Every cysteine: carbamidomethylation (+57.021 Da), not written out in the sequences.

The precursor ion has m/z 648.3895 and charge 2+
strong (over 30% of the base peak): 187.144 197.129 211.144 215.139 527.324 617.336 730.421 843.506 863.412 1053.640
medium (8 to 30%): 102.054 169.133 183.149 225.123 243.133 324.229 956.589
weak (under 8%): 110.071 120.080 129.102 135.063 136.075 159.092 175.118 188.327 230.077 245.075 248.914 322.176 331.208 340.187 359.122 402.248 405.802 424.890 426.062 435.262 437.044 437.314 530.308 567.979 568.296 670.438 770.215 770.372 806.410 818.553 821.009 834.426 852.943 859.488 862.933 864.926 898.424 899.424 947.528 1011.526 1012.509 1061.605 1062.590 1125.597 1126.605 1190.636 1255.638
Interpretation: [+42.0106]-SLPLLLSQAGVR
ID confidence: almost certain
Modified residues: acetylation on the N-terminus
Calculated mass: 1294.7609 Da
Bonds covered: 9 of 11
Protein match: N-sulphoglucosamine sulphohydrolase (SGSH, P51688)
Precursor neutral mass: 1294.764 Da
Residues whose order the peaks leave open: S1-L2, G10-V11
Annotated peaks: 102.054 [a1] | 175.118 [y1] | 183.149 [int(LP-CO)] | 211.144 [int(LP)] | 215.139 [a2] | 225.123 [b2-H2O] | 243.133 [b2] | 322.176 [b3-H2O] | 324.229 [int(LPL)] | 331.208 [y3] | 340.187 [b3] | 402.248 [y4] | 435.262 [b4-H2O] | 437.314 [int(LPLL)] | 527.324 [y10++] | 530.308 [y5] | 617.336 [y6] | 730.421 [y7] | 843.506 [y8] | 956.589 [y9] | 1053.640 [y10]

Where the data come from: The sample was prepared from Homo sapiens. The peptides result from digestion with trypsin. Fragmentation was done with HCD.